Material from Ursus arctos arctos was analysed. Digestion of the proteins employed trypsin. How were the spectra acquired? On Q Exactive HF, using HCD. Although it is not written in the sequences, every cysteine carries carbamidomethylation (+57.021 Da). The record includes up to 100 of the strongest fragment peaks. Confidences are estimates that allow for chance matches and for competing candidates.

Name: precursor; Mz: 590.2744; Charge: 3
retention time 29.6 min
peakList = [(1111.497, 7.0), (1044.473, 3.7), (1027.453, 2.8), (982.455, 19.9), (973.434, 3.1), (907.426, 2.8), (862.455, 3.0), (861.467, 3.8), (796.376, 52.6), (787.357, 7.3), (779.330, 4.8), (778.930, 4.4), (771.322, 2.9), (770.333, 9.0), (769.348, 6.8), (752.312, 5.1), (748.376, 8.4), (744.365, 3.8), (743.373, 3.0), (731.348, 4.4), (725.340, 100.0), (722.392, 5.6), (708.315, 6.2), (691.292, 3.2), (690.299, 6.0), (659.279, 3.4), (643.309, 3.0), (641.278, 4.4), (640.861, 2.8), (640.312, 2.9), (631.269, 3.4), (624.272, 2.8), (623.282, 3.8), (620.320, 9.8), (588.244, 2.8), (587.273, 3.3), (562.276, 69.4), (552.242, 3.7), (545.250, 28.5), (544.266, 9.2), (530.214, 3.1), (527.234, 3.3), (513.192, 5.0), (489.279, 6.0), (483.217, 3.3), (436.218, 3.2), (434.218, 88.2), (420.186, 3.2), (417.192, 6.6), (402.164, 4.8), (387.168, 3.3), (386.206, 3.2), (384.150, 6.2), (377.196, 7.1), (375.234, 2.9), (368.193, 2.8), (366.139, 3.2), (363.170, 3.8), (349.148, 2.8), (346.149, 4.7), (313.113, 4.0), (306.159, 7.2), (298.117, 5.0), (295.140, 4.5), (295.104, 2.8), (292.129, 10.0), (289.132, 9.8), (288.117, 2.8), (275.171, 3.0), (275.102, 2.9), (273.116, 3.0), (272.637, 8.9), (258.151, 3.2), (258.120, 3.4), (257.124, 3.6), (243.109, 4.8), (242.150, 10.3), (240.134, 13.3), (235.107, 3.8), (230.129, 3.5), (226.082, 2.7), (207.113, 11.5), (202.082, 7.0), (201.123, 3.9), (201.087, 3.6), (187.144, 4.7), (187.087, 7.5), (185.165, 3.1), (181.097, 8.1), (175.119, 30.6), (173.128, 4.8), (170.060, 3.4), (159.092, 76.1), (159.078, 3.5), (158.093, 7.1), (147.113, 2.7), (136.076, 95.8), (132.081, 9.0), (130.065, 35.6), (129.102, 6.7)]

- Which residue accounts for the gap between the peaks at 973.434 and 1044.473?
  A difference of 71.039 is observed; it matches alanine (A), residue mass 71.037.

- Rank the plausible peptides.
  GSLQNSAEWAYQGAMR, probability 99%

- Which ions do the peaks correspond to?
  136.076 Imm-Y; 158.093 y1-NH3; 159.078 SA internal; 159.092 Imm-W; 173.128 SL-CO internal; 175.119 y1; 201.087 AE internal; 201.123 SL internal; 202.082 NS internal; 207.113 AY-CO internal; 235.107 AY internal; 240.134 b3-H2O; 242.150 LQ internal; 243.109 QN internal; 257.124 QGA internal; 288.117 SAE internal; 289.132 y2-NH3; 292.129 YQ internal; 306.159 y2; 349.148 YQG internal; 363.170 y6++; 368.193 b4-H2O; 377.196 y3; 386.206 b4; 387.168 AEW internal; 402.164 NSAE internal; 417.192 y4-NH3; 420.186 AYQG internal; 434.218 y4; 483.217 b5-NH3; 545.250 y5-NH3; 562.276 y5; 587.273 b6; 708.315 y6-NH3; 725.340 y6; 769.348 b8-H2O; 770.333 b8-NH3; 787.357 b8; 796.376 y7; 973.434 b9; 982.455 y8; 1027.453 b10-NH3; 1044.473 b10; 1111.497 y9

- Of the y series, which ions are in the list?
  y1, y2, y3, y4, y5, y6, y7, y8 and y9.